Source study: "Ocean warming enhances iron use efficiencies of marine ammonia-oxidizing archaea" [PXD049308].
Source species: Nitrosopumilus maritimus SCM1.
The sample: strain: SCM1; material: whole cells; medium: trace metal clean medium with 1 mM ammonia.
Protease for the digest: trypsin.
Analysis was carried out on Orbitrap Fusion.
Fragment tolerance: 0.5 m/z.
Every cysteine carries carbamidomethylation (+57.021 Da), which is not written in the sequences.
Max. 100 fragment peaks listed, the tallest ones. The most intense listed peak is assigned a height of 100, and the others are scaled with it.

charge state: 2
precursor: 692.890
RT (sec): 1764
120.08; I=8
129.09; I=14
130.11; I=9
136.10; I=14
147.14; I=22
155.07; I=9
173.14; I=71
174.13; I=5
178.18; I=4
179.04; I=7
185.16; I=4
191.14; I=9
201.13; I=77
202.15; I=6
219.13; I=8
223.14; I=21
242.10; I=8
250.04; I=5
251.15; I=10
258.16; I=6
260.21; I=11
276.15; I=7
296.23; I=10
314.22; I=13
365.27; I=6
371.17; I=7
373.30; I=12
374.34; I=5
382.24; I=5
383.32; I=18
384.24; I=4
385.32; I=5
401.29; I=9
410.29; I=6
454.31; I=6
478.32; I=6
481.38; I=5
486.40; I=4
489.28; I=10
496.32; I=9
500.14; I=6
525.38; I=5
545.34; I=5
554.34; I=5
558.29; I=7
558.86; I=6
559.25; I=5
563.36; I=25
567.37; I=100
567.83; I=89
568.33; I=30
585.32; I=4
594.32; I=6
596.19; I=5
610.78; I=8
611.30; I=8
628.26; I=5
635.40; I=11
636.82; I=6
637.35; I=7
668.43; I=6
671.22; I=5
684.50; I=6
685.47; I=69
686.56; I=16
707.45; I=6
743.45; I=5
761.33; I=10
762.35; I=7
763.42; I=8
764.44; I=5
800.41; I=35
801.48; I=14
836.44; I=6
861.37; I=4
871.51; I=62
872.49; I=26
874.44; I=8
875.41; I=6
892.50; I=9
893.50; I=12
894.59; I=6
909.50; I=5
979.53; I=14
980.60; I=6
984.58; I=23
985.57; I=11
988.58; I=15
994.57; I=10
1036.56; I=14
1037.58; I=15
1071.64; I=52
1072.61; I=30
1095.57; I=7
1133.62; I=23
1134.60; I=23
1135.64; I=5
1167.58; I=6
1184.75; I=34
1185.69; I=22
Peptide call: TVLSLADPVNVEK
Match confidence: 99%
PTMs: none | Chemical formula: C61H105N15O21 | Bonds covered: 9 of 12 | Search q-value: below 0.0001 | Protein match: Glyoxalase/bleomycin resistance protein/dioxygenase (Nmar_1439, A9A3S3) | Position in protein: 52-64 | Taxon: Nitrosopumilus maritimus | Measured neutral mass: 1383.765 Da | Residues the ladder does not order: T1-V2, P8-V9, N10-V11
Explained peaks: 147.14 (y1) | 276.15 (y2) | 489.28 (y4) | 685.47 (y6) | 800.41 (y7) | 871.51 (y8) | 984.58 (y9) | 1071.64 (y10) | 1184.75 (y11) | 201.13 (b2) | 314.22 (b3) | 401.29 (b4) | 585.32 (b6) | 129.09 (y1-H2O) | 258.16 (y2-H2O) | 668.43 (y6-NH3) | 1167.58 (y11-NH3) | 296.23 (b3-H2O) | 383.32 (b4-H2O) | 496.32 (b5-H2O) | 567.37 (b6-H2O) | 173.14 (a2) | 373.30 (a4) | 486.40 (a5) | 686.56 (y6 isotope) | 801.48 (y7 isotope) | 872.49 (y8 isotope) | 985.57 (y9 isotope) | 1072.61 (y10 isotope) | 1185.69 (y11 isotope)